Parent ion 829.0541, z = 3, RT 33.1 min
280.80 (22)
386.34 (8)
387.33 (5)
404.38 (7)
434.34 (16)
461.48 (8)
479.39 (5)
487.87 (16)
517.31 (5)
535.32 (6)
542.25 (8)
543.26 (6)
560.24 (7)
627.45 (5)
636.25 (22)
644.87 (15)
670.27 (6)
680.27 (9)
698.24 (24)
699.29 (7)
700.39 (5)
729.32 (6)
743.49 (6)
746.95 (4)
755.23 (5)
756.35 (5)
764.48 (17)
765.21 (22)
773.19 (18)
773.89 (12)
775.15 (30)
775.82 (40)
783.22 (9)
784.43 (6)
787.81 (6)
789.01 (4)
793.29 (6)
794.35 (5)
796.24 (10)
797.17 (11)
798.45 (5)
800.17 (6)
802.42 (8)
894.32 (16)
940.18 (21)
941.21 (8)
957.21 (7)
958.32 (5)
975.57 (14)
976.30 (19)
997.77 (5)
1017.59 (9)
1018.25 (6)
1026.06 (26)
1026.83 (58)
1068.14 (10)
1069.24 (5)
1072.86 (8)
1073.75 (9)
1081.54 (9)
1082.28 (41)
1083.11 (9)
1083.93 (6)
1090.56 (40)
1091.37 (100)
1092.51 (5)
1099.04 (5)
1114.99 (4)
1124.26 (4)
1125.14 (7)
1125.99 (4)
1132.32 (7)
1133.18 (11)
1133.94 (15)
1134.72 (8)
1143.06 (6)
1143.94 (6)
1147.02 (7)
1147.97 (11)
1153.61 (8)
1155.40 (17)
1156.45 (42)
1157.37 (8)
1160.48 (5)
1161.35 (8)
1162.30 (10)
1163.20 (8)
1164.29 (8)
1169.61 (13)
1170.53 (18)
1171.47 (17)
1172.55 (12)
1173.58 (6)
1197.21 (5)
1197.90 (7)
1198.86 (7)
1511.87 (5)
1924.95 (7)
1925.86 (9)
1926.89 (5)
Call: [iTRAQ8plex]-ETYIEQEQGENANDRNDR (near certain, 99%)
Modifications: an iTRAQ 8-plex tag on the N-terminus
Molecular formula: C93[13C]7H157N32[15N]O41
Error: -0.6 ppm
Explained intensity: 33%
Bond coverage: 9 of 17
Protein match: DIS3 homolog, exosome endoribonuclease and 3'-5' exoribonuclease (Dis3, F7EPZ4)
Residues: 199-216
Observed mass: 2484.140 Da
Fragment ions: {"280.80": "y4(2+)", "434.34": "b1", "487.87": "y8(2+)", "517.31": "b2-18", "535.32": "b2", "542.25": "y4-18", "560.24": "y4", "636.25": "y11-17(2+) or y11-18(2+)", "644.87": "y11(2+)", "670.27": "a3", "680.27": "b3-18", "698.24": "b3", "699.29": "b3+i", "764.48": "y13-18(2+)", "773.19": "y13(2+)", "793.29": "b4-18", "894.32": "y15(2+)", "940.18": "b5", "941.21": "b5+i", "976.30": "y16(2+)", "1017.59": "y17-18(2+)", "1026.83": "y17(2+)", "1147.02": "b17-18(2+)", "1156.45": "b17(2+)", "1160.48": "y10", "1169.61": "a7"}

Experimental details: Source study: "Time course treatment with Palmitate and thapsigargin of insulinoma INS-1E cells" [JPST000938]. In terms of species, the sample is from Rattus rattus. enzyme=trypsin. Fragmentation by CID; spectra measured on LTQ Orbitrap Velos. Fragment m/z values are accurate only to about 0.5.